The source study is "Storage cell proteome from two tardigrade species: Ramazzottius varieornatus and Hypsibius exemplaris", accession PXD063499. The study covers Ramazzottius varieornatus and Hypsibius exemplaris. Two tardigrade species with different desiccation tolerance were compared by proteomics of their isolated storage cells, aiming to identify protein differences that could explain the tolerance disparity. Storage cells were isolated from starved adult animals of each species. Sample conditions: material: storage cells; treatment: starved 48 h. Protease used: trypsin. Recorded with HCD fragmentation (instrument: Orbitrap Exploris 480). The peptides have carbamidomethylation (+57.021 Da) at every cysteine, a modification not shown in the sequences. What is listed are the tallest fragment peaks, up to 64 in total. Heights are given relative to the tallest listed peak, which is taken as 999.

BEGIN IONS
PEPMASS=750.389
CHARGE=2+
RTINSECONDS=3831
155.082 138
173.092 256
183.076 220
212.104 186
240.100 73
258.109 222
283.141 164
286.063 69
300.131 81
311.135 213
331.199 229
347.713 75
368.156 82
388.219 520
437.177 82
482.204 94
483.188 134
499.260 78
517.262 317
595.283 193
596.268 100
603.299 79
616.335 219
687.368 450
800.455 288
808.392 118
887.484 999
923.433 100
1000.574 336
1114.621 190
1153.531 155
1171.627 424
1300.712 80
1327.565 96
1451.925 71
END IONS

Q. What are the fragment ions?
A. int GP (155.082) | a2 (173.092) | b2-H2O (183.076) | b3-H2O (240.100) | b3 (258.109) | int GAGN (300.131) | b4-H2O (311.135) | y3 (331.199) | b5-H2O (368.156) | y4 (388.219) | b6-H2O (482.204) | b6-NH3 (483.188) | y5-H2O (499.260) | y5 (517.262) | b7-H2O (595.283) | b7-NH3 (596.268) | y6 (616.335) | y7 (687.368) | y8 (800.455) | y9 (887.484) | y10 (1000.574) | y11 (1114.621) | y12 (1171.627)

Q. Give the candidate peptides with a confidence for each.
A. EAGAGNLSIAVEGPSK (99%)

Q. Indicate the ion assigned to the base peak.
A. Ion: y9. m/z: 887.484. Corresponds to the last 9 residues (SIAVEGPSK), charge 1+.

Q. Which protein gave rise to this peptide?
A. Filamin-A (BV898_02899, A0A1W0X6M3, Hypsibius exemplaris), residues 2373 to 2388.

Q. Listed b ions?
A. b3.